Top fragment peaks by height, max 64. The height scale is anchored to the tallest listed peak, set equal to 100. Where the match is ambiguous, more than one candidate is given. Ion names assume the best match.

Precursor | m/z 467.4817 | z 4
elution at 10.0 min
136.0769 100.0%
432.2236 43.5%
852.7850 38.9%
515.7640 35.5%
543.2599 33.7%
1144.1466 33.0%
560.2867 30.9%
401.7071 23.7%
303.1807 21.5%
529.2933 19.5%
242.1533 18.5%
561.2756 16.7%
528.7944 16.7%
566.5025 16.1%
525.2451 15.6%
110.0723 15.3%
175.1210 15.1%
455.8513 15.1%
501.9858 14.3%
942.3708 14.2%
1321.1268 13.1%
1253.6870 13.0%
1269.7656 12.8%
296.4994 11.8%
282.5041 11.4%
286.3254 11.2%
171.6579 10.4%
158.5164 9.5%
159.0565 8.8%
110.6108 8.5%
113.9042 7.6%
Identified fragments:
* 175.1210 = y1 +R
* 303.1807 = y2 +Q
* 432.2236 = y3 +E
* 560.2867 = y4 +Q
* 242.1533 = b2 +IQ
* 401.7071 = b7(2+)
* 515.7640 = b9(2+) +ID
* 543.2599 = y4-NH3
* 110.0723 = immonium H
* 136.0769 = immonium Y
First choice: IQHHASQIDNYQEQR
Probability correct: 0.99
Other candidates: -
Chemical formula: C78H119N27O27
Matched intensity: 51%
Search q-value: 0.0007
Residues whose order the peaks leave open: I1-Q2, H3-Q7, I8-D9, N10-Y11

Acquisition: For digestion, trypsin was used. For these measurements the instrument was Orbitrap Fusion and fragmentation was done by HCD.